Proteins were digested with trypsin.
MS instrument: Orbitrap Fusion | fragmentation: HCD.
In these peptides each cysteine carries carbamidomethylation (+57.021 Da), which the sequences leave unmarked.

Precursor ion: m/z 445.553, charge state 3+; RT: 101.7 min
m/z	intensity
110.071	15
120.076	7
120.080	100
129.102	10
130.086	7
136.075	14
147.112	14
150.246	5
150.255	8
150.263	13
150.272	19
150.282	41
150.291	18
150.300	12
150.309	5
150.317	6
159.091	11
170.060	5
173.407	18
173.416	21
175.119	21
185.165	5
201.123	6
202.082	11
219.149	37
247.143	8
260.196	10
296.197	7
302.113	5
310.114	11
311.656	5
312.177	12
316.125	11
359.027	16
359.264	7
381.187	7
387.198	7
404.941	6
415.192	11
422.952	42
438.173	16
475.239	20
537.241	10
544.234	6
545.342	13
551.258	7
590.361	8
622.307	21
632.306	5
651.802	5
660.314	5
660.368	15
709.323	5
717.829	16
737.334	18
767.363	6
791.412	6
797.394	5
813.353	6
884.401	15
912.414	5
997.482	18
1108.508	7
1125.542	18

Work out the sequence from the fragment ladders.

The precursor is at m/z 445.553, its charge is 3+, and its neutral mass is 1333.637 Da.

y-ion ladder, read starting at the C-terminus, from H2O plus a proton (19.018):
y1 147.112: +128.094 = K
y2 260.196: +113.084 = L/I
y3 359.264: +99.068 = V
y4 545.342: +186.078 = W
y5 660.368: +115.026 = D
y6 791.412: +131.044 = M
What is left from the last y ion to MH+: 543.23 = an unresolved gap

b series from the N-terminal end, starting value H+ (1.007):
b2 202.082: +201.075 = a gap that could be N + S
b3 316.125: +114.043 = N
b4 415.192: +99.067 = V
b5 544.234: +129.042 = E

That gives [201.075 Da]NVEMDWVLK; these steps do not settle the rest. I and L are not distinguished.

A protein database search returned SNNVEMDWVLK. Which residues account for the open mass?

201.075: SN, 201.075 by calculation
Whole peptide: calculated 1333.634 Da, measured 1333.637.

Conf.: 99%
Fragment assignments:
129.10 → y1-18
130.09 → y1-17
147.11 → y1
159.09 → imm. W
202.08 → b2
260.20 → y2
316.13 → b3
359.26 → y3
387.20 → a4
415.19 → b4
544.23 → b5
545.34 → y4
660.37 → y5
791.41 → y6